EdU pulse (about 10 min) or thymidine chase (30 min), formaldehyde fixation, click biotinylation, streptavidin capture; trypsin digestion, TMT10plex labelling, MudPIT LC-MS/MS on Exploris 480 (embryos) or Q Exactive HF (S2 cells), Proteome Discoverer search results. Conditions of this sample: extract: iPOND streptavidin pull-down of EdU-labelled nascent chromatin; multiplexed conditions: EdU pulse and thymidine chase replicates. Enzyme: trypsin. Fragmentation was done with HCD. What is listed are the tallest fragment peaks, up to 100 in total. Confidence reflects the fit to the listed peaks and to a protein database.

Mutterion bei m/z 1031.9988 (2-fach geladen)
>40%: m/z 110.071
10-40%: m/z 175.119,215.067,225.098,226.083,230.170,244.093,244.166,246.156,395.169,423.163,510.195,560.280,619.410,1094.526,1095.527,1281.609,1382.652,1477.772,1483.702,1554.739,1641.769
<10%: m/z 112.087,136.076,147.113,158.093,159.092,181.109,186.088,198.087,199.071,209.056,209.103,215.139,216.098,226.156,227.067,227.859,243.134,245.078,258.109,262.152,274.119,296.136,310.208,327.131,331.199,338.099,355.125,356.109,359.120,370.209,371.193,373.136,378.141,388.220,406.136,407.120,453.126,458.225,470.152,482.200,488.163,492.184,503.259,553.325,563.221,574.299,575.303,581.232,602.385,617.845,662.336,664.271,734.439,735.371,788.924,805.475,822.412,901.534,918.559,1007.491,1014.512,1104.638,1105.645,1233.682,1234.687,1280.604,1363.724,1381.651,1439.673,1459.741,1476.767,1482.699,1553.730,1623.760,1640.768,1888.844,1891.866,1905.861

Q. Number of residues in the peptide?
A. It has 15 residues.

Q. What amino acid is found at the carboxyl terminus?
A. Arginine (R).

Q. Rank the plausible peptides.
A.
1. ENEDVNEEWLADK(tmt)SR | 99%

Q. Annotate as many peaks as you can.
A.
mz,ion
175.119,y(1)
262.152,y(2)
619.410,y(3)
734.439,y(4)
805.475,y(5)
918.559,y(6)
1104.638,y(7)
1233.682,y(8)
1476.767,y(10)
244.093,b(2)
373.136,b(3)
488.163,b(4)
158.093,y(1)-NH3
602.385,y(3)-NH3
901.534,y(6)-NH3
1459.741,y(10)-NH3
226.083,b(2)-H2O
227.067,b(2)-NH3
355.125,b(3)-H2O
356.109,b(3)-NH3
470.152,b(4)-H2O
216.098,a(2)
359.120,internal NED
112.087,imm(R-NH3)
159.092,imm(W)
230.170,whole tag
1234.687,y(8) 13C

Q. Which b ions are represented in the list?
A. b2, b3 and b4.

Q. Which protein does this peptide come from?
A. NADH-ubiquinone oxidoreductase 75 kDa subunit, mitochondrial (ND-75, Q94511), residues 291 to 305 (not unique: other genes encoding it, 1).